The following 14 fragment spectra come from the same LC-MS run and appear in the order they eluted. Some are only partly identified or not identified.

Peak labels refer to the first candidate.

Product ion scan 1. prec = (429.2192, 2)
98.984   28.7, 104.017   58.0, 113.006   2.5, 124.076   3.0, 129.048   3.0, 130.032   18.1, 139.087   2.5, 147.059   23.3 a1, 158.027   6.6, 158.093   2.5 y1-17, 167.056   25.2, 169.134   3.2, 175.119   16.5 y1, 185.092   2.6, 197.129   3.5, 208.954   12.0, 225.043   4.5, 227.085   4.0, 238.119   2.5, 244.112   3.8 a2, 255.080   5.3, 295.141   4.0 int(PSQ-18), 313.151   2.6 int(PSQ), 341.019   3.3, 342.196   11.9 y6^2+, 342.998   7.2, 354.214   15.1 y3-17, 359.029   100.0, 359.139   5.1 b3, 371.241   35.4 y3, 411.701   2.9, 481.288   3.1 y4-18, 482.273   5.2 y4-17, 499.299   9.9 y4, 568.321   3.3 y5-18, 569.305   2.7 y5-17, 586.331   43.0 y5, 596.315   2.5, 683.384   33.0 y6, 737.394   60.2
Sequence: C[+71.0371]PSQPVR (90%)
Observed mass: 856.424 Da

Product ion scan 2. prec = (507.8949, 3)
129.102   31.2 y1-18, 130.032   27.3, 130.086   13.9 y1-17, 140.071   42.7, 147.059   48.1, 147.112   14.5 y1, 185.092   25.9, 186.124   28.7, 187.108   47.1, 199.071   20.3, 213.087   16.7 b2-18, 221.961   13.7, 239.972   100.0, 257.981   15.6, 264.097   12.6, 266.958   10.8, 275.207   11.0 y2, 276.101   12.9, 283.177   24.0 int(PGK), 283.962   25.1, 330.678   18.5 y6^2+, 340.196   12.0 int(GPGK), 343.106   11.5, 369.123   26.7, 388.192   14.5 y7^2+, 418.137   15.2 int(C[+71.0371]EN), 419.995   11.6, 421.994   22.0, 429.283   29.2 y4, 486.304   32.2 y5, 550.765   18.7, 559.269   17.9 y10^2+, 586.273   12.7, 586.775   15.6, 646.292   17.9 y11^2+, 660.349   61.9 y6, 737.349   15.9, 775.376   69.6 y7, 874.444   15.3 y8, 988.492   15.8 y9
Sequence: ETC[+71.0371]ENVDC[+71.0371]GPGKK (90%)
Observed mass: 1520.663 Da

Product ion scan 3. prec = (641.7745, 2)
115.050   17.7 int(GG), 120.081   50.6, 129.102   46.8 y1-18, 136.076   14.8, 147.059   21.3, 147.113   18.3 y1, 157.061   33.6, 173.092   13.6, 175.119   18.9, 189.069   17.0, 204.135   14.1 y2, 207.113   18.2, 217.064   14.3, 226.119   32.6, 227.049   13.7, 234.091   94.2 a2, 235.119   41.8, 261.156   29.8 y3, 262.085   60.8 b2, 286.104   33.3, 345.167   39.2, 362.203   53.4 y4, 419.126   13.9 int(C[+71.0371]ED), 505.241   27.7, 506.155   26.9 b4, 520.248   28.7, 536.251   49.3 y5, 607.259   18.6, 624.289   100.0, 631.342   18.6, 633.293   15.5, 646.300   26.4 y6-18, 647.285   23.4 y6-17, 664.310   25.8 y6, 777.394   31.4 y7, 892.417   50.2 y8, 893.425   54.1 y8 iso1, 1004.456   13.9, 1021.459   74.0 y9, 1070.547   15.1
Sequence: SC[+71.0371]EDIQC[+71.0371]TGGK (90%)
Observed mass: 1281.534 Da

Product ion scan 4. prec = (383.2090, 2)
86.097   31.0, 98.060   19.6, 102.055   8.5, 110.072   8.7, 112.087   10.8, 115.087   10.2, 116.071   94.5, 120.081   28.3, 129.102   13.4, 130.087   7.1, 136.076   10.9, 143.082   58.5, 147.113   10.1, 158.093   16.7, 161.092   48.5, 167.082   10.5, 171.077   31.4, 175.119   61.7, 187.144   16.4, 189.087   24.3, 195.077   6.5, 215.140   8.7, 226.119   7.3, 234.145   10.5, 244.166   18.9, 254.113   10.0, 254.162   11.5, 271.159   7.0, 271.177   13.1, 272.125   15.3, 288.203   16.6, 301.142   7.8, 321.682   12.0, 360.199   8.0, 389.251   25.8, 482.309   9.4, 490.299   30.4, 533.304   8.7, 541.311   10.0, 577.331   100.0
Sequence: no confident match
Observed mass: 764.403 Da

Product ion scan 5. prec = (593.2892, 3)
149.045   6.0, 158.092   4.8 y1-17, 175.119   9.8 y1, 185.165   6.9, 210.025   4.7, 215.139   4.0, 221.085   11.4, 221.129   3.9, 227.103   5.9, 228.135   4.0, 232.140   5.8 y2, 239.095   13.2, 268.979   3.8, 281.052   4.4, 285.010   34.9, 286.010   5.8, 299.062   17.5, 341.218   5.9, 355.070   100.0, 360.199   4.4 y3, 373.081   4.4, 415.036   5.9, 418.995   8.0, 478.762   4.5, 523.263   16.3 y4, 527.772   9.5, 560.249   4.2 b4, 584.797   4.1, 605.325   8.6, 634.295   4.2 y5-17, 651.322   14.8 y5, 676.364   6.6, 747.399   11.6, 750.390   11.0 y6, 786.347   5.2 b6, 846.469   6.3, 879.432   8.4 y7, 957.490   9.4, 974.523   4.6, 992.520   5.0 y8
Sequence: C[+71.0371]KEQPELEVQYQGR (90%)
Observed mass: 1776.846 Da

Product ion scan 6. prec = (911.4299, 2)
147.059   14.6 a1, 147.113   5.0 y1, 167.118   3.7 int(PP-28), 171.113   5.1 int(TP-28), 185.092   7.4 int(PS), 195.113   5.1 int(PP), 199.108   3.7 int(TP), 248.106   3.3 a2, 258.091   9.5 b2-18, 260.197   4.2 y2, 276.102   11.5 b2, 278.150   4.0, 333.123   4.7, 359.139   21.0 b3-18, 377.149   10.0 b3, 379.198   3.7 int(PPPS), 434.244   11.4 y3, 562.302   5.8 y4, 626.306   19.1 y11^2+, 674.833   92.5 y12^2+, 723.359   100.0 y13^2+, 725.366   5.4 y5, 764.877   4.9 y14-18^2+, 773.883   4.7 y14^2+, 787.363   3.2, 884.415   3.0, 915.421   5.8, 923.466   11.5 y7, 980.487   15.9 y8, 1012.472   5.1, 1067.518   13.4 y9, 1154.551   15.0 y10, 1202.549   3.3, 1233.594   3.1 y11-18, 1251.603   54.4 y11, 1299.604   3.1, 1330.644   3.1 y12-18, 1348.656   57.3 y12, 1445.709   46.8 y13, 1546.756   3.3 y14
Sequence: C[+71.0371]TTPPPSSGPTYQC[+71.0371]LK (90%)
Observed mass: 1820.845 Da

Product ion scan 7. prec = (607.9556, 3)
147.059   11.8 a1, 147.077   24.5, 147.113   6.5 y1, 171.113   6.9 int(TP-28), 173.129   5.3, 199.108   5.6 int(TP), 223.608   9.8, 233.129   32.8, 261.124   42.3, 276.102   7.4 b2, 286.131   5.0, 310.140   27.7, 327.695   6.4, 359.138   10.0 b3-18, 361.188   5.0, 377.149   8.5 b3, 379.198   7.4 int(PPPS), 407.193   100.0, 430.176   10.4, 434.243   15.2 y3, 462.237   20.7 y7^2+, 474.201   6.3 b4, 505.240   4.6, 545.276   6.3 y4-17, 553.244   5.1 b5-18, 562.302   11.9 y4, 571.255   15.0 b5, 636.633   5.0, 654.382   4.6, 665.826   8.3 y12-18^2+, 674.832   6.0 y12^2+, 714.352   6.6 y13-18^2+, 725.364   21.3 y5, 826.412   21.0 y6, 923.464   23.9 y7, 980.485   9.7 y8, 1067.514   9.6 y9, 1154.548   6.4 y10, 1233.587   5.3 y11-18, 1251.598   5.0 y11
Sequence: C[+71.0371]TTPPPSSGPTYQC[+71.0371]LK (90%)
Observed mass: 1820.845 Da

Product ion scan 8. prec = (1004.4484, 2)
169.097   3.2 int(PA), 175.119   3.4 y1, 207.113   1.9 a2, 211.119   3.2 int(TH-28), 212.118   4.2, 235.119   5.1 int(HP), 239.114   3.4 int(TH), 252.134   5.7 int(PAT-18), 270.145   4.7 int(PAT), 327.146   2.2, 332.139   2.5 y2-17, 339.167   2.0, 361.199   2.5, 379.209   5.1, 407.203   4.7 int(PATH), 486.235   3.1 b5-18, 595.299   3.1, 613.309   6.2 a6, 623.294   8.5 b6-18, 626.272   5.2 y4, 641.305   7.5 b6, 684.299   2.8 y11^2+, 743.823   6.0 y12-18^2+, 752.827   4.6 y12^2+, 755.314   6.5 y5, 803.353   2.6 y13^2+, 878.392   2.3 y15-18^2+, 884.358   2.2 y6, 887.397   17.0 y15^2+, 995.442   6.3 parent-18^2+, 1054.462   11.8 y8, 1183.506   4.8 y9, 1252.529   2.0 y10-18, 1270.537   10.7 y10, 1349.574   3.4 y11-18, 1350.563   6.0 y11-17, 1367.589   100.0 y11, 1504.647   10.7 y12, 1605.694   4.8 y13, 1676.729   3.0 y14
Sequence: FSPATHPSEGLEENYC[+71.0371]R (90%)
Observed mass: 2006.882 Da

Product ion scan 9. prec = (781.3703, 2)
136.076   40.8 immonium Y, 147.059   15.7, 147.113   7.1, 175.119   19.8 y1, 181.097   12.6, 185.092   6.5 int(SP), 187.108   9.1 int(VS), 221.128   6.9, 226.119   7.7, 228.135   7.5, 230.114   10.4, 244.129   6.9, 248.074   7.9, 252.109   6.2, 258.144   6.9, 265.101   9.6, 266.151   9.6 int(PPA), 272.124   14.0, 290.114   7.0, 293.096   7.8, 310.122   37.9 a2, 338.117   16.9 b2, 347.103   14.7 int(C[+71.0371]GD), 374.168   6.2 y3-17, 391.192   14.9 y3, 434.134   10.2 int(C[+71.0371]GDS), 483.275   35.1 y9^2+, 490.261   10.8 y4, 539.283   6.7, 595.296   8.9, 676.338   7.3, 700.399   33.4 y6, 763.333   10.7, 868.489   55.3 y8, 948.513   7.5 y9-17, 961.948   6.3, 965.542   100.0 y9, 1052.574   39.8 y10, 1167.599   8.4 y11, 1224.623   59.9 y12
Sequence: YC[+71.0371]GDSPPAPIVSER (90%)
Observed mass: 1560.726 Da

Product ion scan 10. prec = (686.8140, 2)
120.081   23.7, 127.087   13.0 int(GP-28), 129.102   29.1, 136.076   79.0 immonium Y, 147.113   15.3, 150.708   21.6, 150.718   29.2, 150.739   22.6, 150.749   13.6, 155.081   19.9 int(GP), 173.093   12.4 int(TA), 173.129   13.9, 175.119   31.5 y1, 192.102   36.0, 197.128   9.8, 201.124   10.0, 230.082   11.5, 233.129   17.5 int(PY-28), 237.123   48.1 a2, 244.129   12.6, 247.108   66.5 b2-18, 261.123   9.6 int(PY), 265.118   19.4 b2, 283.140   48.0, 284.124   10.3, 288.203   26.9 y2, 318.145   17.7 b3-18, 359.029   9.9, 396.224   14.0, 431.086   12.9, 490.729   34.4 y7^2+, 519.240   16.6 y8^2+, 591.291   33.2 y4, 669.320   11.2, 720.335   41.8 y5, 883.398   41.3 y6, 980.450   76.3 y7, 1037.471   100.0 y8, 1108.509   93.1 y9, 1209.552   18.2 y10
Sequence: YTAGPYEC[+71.0371]EIR (90%)
Observed mass: 1371.613 Da

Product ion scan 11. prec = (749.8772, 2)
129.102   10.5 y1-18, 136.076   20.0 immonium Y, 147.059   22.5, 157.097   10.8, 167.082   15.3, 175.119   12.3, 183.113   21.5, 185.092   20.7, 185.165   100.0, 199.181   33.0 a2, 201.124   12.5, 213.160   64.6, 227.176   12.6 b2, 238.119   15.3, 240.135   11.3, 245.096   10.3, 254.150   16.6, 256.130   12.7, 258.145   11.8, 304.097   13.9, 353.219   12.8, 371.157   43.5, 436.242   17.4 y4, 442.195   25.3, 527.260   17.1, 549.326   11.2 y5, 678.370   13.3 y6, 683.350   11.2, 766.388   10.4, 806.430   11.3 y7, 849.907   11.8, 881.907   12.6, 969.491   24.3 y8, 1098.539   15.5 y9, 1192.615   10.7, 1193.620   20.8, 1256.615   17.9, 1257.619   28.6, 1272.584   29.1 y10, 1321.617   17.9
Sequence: LLC[+71.0371]EYQELTSTK (90%)
Observed mass: 1497.740 Da

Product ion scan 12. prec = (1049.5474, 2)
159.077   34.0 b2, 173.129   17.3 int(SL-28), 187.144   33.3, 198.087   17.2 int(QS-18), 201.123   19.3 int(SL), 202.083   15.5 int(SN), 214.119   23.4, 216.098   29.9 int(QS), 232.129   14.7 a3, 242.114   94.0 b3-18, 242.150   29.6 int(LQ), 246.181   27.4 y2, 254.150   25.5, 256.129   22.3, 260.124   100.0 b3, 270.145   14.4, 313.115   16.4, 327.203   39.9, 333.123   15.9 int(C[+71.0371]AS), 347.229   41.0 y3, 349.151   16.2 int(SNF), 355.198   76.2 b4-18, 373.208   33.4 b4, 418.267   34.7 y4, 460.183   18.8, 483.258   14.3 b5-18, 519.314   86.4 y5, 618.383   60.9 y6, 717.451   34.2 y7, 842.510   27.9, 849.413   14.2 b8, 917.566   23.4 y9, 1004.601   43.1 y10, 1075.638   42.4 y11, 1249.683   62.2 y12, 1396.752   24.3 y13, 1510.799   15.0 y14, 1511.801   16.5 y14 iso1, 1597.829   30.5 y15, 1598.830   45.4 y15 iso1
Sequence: TGTLQSNFC[+71.0371]ASSLVVTATVK (90%)
Observed mass: 2097.080 Da

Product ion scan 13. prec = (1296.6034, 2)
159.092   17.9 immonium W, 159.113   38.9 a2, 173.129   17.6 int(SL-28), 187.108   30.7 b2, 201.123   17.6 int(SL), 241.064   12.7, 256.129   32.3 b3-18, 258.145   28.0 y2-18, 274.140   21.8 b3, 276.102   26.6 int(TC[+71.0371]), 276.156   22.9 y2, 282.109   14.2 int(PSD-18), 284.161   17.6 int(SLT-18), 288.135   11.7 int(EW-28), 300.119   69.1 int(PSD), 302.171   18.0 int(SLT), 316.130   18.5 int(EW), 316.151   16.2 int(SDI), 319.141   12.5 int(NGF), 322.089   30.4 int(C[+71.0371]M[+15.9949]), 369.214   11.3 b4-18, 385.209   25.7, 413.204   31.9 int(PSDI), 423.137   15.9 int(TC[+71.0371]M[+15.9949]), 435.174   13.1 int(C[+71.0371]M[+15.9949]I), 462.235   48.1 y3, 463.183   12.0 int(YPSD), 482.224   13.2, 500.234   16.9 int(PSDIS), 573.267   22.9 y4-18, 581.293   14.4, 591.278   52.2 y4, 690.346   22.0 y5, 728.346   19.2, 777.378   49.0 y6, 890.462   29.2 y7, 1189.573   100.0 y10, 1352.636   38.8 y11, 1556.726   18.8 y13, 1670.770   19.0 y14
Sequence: SVSLTC[+71.0371]M[+15.9949]INGFYPSDISVEWEK (90%)
Observed mass: 2591.192 Da

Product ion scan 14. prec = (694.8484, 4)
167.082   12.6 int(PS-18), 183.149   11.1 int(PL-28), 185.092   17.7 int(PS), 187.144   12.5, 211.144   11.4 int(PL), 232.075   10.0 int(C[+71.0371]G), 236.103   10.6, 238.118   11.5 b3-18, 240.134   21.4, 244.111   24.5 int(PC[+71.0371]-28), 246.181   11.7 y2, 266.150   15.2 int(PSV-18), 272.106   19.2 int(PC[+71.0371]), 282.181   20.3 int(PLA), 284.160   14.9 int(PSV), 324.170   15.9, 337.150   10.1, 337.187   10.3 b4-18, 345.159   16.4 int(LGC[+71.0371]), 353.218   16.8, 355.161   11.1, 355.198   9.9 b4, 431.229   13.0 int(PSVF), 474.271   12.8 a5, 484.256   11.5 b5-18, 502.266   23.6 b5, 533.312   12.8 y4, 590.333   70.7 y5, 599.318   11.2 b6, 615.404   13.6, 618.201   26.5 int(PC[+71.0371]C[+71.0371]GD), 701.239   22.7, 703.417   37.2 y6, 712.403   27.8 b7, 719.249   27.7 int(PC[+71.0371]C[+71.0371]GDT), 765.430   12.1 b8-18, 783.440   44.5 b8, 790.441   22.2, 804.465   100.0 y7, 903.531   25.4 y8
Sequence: APSVFPLAPC[+71.0371]C[+71.0371]GDTPSSTVTLGC[+71.0371]LVK (90%)
Observed mass: 2775.364 Da

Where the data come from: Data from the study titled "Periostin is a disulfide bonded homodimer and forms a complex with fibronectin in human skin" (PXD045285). Species of origin: Homo sapiens. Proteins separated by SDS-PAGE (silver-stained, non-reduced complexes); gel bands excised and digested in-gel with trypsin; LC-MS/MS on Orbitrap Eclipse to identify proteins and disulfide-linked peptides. Experimental condition: material: dermal fibroblasts; fraction: gel band 4; extract: silver-stained gel band, in-gel tryptic digest. Digestion was done with trypsin. Fragment spectra were generated by HCD and measured on Orbitrap Eclipse.